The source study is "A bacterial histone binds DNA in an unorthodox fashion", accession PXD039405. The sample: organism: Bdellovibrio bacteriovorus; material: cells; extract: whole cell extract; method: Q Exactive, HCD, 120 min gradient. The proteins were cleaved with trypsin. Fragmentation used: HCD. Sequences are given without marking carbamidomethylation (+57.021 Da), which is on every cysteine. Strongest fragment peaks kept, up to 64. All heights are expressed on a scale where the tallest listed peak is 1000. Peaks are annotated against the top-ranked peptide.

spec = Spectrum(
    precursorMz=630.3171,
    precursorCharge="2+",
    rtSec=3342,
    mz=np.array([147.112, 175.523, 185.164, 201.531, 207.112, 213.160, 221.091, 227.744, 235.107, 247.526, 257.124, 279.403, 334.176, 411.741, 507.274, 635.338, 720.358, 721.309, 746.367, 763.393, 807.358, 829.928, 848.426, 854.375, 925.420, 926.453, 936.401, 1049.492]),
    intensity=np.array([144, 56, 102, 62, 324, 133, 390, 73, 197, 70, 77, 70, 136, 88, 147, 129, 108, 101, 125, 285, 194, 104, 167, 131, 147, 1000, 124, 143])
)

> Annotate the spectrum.
y1 147.112
b2 221.091
internal QQ 257.124
b3 334.176
y5 507.274
y6 635.338
y7-NH3 746.367
y7 763.393
y8 926.453

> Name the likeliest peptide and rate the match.
YGIYQQSTTAK [high]